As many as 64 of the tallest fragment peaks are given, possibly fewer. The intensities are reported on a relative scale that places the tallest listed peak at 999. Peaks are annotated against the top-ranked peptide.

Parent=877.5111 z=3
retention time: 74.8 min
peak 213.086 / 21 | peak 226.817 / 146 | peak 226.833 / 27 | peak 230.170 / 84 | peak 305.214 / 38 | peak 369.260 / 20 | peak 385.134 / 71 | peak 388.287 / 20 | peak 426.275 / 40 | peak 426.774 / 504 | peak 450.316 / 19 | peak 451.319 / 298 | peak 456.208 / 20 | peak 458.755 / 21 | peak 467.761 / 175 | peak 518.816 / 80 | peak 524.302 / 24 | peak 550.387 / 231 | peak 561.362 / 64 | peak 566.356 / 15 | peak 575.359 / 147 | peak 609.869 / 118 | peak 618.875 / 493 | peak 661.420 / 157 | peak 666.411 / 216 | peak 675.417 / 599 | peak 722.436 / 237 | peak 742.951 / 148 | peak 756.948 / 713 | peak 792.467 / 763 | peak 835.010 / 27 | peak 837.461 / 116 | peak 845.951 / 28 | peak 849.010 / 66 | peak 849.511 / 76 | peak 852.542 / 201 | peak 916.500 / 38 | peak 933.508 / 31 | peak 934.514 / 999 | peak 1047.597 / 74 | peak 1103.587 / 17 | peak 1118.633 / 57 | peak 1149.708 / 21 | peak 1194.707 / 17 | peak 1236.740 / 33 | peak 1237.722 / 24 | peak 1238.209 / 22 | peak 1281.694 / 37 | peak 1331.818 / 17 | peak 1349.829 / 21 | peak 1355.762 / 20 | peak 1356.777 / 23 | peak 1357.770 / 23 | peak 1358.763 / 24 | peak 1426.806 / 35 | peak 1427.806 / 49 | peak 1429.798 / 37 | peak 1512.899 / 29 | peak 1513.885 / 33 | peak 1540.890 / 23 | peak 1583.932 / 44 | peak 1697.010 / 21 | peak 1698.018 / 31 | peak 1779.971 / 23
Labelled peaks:
451.32	y1
550.39	y2
722.44	y4
837.46	y5
934.51	y6
467.76	y6^2+
1047.60	y7
524.30	y7^2+
1118.63	y8
1281.69	y9
369.26	b1^2+
852.54	b2
426.77	b2^2+
518.82	b4^2+
1149.71	b5
575.36	b5^2+
1236.74	b6
618.88	b6^2+
1349.83	b7
675.42	b7^2+
1512.90	b8
756.95	b8^2+
1583.93	b9
792.47	b9^2+
1697.01	b10
849.01	b10^2+
916.50	y6-H2O
458.76	y6-H2O^2+
566.36	b5-H2O^2+
609.87	b6-H2O^2+
1331.82	b7-H2O
666.41	b7-H2O^2+
213.09	internal DP
385.13	internal PDGD
305.21	whole tag
849.51	b10^2+ M+1
1698.02	b10 M+1
ID: [TMTpro]-K[TMTpro]DPSLSLYAIPDGDVK[TMTpro]
Estimated confidence: almost certain
Error: -1.3 ppm
Bonds covered: 13 of 15
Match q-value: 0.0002

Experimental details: Digestion protease: trypsin. MS used: Orbitrap Fusion Lumos.